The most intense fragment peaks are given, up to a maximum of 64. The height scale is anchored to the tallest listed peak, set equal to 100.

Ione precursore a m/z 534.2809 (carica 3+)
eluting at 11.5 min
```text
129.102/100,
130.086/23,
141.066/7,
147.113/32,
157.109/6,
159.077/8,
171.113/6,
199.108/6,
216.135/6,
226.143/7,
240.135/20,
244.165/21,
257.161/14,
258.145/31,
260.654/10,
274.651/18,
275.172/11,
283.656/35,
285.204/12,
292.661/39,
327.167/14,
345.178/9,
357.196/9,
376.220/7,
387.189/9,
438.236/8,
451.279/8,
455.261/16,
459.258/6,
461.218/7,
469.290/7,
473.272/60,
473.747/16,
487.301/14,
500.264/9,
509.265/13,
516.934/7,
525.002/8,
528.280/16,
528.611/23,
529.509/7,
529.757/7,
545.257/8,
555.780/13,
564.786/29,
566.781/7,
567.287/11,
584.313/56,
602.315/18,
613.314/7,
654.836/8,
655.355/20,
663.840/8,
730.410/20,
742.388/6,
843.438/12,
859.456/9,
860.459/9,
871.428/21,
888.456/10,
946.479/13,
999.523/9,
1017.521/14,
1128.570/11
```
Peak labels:
ion	m/z
y1 +K	147.113
y2 +Q	275.172
y3 +T	376.220
y4 +P	473.272
y5 +E	602.315
y6 +K	730.410
y7 +E	859.456
y8 +S	946.479
y8 2+	473.747
y9 +A	1017.521
y9 2+	509.265
y10 2+ +N[Deamidated]	566.781
b2 +RK	285.204
b4 +PS	469.290
b5 +N[Deamidated]	584.313
b5 2+	292.661
b6 +A	655.355
b7 +S	742.388
b8 +E	871.428
b9 +K	999.523
b9 2+	500.264
b10 +E	1128.570
b10 2+	564.786
b11 2+ +P	613.314
b12 2+ +T	663.840
y1-H2O	129.102
y1-NH3	130.086
y2-H2O	257.161
y2-NH3	258.145
y4-H2O	455.261
y6-NH3 2+	357.196
b4-H2O	451.279
b4-H2O 2+	226.143
b5-NH3	567.287
b5-H2O 2+	283.656
b10-H2O 2+	555.780
b12-H2O 2+	654.836
a8	843.438
prec-H2O 3+	528.280
prec-NH3 3+	528.611
AS-H2O internal	141.066
AS internal	159.077
PT-CO internal	171.113
PT internal	199.108
PTQ internal	327.167
SEK internal	345.178
EKE internal	387.189
y7 13C	860.459
Suggested sequence: RKPSN[Deamidated]ASEKEPTQK, probability 99%
Modified residues: deamidation on N5
Explained intensity: 84%
Protein's organism: Homo sapiens
Neutral mass: 1599.821 Da
Order not shown by the fragments: R1-K2, P3-S4

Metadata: Sample: Homo sapiens. Sample details: clinical group: histologically normal; time: adult; material: natural killer cells; extract: SDS-PAGE gel protein fractionation; method: gel fractionation, LTQ Orbitrap Elite; fraction: 13. The peptides result from digestion with trypsin. Fragmentation used: HCD.